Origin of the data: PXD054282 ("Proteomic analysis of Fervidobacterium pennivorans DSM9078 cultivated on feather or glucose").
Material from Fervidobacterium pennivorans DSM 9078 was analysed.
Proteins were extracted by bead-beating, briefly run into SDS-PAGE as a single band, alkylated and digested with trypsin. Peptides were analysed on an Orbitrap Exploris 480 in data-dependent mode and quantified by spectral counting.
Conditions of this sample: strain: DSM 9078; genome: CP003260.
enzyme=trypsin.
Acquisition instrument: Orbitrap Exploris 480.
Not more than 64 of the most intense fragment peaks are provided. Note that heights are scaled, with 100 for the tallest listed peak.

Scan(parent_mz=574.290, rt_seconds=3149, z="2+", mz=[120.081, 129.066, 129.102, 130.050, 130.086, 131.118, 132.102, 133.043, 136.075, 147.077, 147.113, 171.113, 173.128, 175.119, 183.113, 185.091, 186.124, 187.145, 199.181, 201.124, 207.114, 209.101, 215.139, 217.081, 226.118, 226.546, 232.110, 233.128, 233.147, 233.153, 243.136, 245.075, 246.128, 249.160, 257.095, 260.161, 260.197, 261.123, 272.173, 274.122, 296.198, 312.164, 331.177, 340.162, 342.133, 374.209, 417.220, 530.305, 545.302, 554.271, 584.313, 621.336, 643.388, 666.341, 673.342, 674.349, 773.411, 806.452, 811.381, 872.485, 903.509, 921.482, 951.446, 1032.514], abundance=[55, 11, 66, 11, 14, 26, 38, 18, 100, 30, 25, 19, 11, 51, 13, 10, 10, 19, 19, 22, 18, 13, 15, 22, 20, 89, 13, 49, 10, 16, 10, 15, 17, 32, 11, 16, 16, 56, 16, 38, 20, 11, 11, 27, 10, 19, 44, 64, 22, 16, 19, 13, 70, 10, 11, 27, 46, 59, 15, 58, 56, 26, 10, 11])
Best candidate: DEPYLIGNAR - 0.99
Elemental formula: C50H78N14O17 | Monoisotopic mass: 1146.5669 Da | Explained intensity: 29% | Protein match: GLUG motif-containing protein (Ferpe_1998, H9UEV3) | Precursor neutral mass: 1146.565 Da | Termini: one end was not made by the enzyme | Order taken from the database: D1-E2, G7-A9
Peak identities: 136.075 [immonium Y] | 175.119 [y1] | 217.081 [a2] | 245.075 [b2] | 342.133 [b3] | 374.209 [int. PYL] | 417.220 [y4] | 530.305 [y5] | 643.388 [y6] | 806.452 [y7] | 903.509 [y8]